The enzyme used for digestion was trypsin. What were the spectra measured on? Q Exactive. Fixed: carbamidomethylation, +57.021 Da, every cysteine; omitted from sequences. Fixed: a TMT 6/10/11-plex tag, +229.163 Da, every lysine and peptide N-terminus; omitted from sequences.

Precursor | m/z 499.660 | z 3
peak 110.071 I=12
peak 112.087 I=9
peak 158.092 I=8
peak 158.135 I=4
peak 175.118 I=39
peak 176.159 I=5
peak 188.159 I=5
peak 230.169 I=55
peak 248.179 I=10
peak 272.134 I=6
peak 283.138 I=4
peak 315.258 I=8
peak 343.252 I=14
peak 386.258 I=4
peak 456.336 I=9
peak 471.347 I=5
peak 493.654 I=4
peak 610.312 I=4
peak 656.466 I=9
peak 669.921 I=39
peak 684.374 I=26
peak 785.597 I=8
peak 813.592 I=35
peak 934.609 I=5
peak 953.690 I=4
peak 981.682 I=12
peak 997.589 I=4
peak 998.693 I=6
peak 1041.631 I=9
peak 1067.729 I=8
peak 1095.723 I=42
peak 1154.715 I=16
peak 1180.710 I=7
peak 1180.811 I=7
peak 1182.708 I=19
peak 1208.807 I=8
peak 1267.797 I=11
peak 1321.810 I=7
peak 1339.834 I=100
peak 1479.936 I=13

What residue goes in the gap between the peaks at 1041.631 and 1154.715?
The two peaks differ by 113.084; this matches leucine or isoleucine (L/I), residue mass 113.084.

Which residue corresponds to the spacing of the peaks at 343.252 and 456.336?
The step is 113.084; leucine or isoleucine (L/I) has residue mass 113.084 and matches it.

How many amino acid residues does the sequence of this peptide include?
Peptide length = 9 residues.

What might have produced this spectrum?
LLKPANLNR [99%]

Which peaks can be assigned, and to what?
cleaved tag 230.17; b6 1095.72; y1 175.12; b3 813.59; y6 684.37; y8 1154.72; b1 343.25; b5 981.68; b2 456.34; y7 1041.63; Imm-R-NH3 112.09; a3 785.60; y1-NH3 158.09; b7 1208.81; a6 1067.73; a1 315.26; a7 1180.81; y2-NH3 272.13; internal LK 471.35; internal PAN 283.14; precursor-H2O+++ 493.65; a5 953.69

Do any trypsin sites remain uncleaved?
There are none.

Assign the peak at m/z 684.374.
The peak at m/z 684.374 is y6: the last 6 residues (PANLNR), charge 1+.

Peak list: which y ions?
y1, y6, y7 and y8.

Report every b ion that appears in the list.
b1, b2, b3, b5, b6 and b7.